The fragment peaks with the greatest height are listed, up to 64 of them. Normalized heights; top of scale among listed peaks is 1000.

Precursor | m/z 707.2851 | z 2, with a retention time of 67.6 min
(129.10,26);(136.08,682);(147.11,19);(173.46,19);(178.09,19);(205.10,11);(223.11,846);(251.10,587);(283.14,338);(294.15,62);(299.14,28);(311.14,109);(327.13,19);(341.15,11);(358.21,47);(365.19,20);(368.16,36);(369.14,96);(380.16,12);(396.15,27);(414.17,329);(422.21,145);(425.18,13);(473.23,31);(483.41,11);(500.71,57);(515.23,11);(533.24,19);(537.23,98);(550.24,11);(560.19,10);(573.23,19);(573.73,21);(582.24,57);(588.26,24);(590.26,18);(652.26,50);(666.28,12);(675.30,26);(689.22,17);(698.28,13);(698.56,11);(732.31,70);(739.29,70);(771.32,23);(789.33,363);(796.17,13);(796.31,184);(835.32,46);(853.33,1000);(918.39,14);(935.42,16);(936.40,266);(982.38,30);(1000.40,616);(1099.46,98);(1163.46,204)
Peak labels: 147.11 y_1+ +K, 294.15 y_2+ +M[Oxidation], 365.19 y_3+ +A, 422.21 y_4+ +G, 537.23 y_5+ +D, 652.26 y_6+ +D, 739.29 y_7+ +S, 796.31 y_8+ +G, 853.33 y_9+ +G, 1000.40 y_10+ +F, 500.71 y_10++, 1163.46 y_11+ +Y, 582.24 y_11++, 251.10 b_2+ +SY, 414.17 b_3+ +Y, 129.10 y_1-H2O+, 358.21 y_4-CH4SO+, 473.23 y_5-CH4SO+, 588.26 y_6-CH4SO+, 675.30 y_7-CH4SO+, 732.31 y_8-CH4SO+, 789.33 y_9-CH4SO+, 835.32 y_9-H2O+, 936.40 y_10-CH4SO+, 982.38 y_10-H2O+, 1099.46 y_11-CH4SO+, 550.24 y_11-CH4SO++, 573.23 y_11-H2O++, 573.73 y_11-NH3++, 396.15 b_3-H2O+, 223.11 a_2+, 698.28 parent-H2O++, 205.10 int(FG), 283.14 int(YF-CO), 299.14 int(YY-CO), 311.14 int(YF), 327.13 int(YY), 368.16 int(YFG), 425.18 int(YFGG), 136.08 immonium Y
Assignment: SYYFGGSDDGAM[Oxidation]K, 0.99
Monoisotopic mass: 1412.5554 Da
Precursor error: +0.1 ppm
Share of listed intensity explained: 95%
Backbone bonds with an ion: 11 of 12
Order not shown by the fragments: S1-Y2

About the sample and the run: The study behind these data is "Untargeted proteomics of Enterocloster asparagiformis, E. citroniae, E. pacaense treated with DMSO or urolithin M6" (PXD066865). The sample was digested using trypsin. Instrument: Orbitrap Fusion.